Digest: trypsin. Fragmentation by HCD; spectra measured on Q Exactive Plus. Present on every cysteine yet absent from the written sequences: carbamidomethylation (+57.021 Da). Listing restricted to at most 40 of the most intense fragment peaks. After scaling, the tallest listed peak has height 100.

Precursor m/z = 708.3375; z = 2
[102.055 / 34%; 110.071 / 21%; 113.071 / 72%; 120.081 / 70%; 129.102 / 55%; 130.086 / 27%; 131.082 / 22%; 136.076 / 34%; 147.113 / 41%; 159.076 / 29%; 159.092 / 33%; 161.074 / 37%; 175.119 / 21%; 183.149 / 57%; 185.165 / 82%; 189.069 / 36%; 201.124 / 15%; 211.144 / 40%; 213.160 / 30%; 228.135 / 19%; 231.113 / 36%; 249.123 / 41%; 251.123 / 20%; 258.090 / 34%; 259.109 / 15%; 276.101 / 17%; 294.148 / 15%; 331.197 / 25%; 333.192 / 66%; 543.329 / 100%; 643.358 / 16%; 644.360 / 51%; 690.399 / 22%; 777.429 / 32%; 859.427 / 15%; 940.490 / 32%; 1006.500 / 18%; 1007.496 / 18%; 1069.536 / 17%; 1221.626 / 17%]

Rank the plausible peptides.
{"GMSAEYSFPIWK": 0.99}

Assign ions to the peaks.
y1 at 147.113; y2 at 333.192; y4 at 543.329; y5 at 690.399; y6 at 777.429; y7 at 940.490; y8 at 1069.536; b2 at 189.069; b3 at 276.101; y1-H2O at 129.102; y1-NH3 at 130.086; b3-H2O at 258.090; a2 at 161.074; internal-SA-CO at 131.082; internal-SA at 159.076; internal-PI-CO at 183.149; internal-PI at 211.144; imm. E at 102.055; imm. F at 120.081; imm. Y at 136.076; imm. W at 159.092

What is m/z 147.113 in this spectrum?
The ion at m/z 147.113 is y1, corresponding to the last residue (K), charge 1+.

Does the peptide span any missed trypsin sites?
Zero.